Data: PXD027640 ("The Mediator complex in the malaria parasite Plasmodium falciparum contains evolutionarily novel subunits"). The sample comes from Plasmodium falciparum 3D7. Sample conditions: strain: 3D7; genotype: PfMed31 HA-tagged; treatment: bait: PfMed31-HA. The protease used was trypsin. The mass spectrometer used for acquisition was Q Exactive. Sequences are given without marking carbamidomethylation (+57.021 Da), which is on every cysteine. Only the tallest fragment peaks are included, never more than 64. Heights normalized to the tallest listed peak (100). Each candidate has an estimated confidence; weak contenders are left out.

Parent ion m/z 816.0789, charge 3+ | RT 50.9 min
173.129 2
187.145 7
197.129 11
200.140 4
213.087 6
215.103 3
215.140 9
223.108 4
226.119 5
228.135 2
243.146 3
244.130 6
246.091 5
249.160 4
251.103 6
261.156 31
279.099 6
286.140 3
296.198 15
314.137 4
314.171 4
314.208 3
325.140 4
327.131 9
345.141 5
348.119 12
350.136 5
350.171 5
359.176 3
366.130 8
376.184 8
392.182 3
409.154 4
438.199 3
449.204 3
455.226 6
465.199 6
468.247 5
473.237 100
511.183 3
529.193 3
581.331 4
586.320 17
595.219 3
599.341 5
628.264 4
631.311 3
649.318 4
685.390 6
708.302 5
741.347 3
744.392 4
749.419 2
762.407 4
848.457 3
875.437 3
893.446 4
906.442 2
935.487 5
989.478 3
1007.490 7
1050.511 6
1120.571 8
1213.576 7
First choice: ITVVDAYMNIIYDSYVIPDNK [very strong]
Modifications: none; Theoretical neutral mass: 2445.2138 Da; Intensity explained: 88%; Protein's organism: Plasmodium falciparum; Observed mass: 2445.215 Da
Assigned peaks: 187.15 -> a2, 197.13 -> b2-H2O, 200.14 -> int NI-CO, 213.09 -> int PD, 215.10 -> int VD, 215.14 -> b2, 223.11 -> int SY-CO, 228.14 -> int NI, 243.15 -> y2-H2O, 244.13 -> y2-NH3, 246.09 -> int MN, 251.10 -> int SY, 261.16 -> y2, 279.10 -> int YD, 286.14 -> int VDA, 296.20 -> b3-H2O, 314.17 -> int VVD, 314.21 -> b3, 327.13 -> int PDN, 348.12 -> int YDS-H2O, 350.14 -> int DAY, 350.17 -> int SYV, 359.18 -> int MNI, 366.13 -> int YDS, 376.18 -> y3, 392.18 -> int IYD, 409.15 -> int YMN, 449.20 -> int VDAY, 455.23 -> y4-H2O, 465.20 -> int DSYV, 468.25 -> y8^2+, 473.24 -> y4, 529.19 -> int YDSY, 581.33 -> b6-H2O, 586.32 -> y5, 599.34 -> b6, 685.39 -> y6, 744.39 -> b7-H2O, 762.41 -> b7, 848.46 -> y7, 875.44 -> b8-H2O, 893.45 -> b8, 935.49 -> y8, 989.48 -> b9-H2O, 1007.49 -> b9, 1050.51 -> y9, 1120.57 -> b10, 1213.58 -> y10